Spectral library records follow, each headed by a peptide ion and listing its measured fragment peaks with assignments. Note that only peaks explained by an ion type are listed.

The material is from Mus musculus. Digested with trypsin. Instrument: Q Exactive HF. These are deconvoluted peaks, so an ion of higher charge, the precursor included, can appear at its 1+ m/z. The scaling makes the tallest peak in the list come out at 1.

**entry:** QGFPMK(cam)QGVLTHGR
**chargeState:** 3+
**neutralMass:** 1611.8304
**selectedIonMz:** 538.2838
101.072(0.10) a1
110.072(0.08) imm. H
120.081(0.58) imm. F
158.093(0.06) a2
168.077(0.17) b2-18
169.061(0.07) b2-17
175.119(0.23) y1
185.104(0.08) y3^2
186.087(0.14) b2
187.144(0.06) internal LT-28
215.139(0.06) internal LT
229.101(0.04) internal PM
232.141(0.14) y2
235.627(0.09) y4^2
315.145(0.09) b3-18
316.130(0.13) b3-17
333.156(0.19) b3
369.200(0.20) y3
413.182(0.05) b4-17
414.217(0.08) internal PMK(cam)
428.711(0.05) b7-18^2
542.276(0.05) internal PMK(cam)Q
543.240(0.04) b5-18
583.332(0.87) y5
632.335(0.05) y11-17^2
682.400(0.09) y6
698.367(0.05) internal PMK(cam)QGV
739.421(0.42) y7
850.456(0.04) y8-17
867.480(0.22) y8
914.419(0.09) b8-17
1013.489(0.06) b9-17
1052.597(0.29) y9
1183.637(0.16) y10
1280.690(1.00) y11
1427.758(0.14) y12
END
Conf.: probable